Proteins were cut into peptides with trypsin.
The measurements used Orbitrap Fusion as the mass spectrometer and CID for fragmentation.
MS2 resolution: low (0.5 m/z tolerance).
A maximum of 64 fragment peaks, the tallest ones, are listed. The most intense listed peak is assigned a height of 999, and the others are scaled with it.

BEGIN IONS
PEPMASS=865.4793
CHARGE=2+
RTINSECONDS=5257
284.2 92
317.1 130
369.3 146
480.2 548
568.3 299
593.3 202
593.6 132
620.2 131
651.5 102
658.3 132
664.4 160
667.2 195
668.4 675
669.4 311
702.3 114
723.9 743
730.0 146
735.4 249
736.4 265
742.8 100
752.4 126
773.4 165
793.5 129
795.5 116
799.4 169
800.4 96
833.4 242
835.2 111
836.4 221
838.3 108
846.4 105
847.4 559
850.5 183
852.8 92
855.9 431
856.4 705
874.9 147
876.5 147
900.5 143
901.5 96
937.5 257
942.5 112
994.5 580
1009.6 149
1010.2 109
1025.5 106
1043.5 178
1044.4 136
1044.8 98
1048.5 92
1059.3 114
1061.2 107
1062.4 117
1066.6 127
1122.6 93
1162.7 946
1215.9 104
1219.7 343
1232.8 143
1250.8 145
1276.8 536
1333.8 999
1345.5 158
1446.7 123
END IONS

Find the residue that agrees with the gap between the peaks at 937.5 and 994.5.
gap=57.0; residue=glycine (G); residue mass=57.0

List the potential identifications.
* LAVLGGGPAGTTAAIYAAR | 99%

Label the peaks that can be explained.
1333.8 -> y(15) | 1162.7 -> y(12) | 723.9 -> y(16)++ | 856.4 -> precursor-H2O++ | 994.5 -> y(10) | 480.2 -> y(4) | 1276.8 -> y(14) | 1219.7 -> y(13) | 568.3 -> b(7) | 736.4 -> b(9) | 937.5 -> y(9) | 735.4 -> y(7) | 836.4 -> y(8) | 593.3 -> y(5) | 667.2 -> y(15)++ | 773.4 -> y(17)++ | 664.4 -> y(6) | 876.5 -> b(11)-H2O | 369.3 -> a(4) | 1250.8 -> b(15) | 1232.8 -> b(15)-H2O | 317.1 -> y(3) | 793.5 -> b(10) | 1066.6 -> b(13) | 1446.7 -> y(16) | 1048.5 -> b(13)-H2O or y(11)-NH3 | 284.2 -> b(3)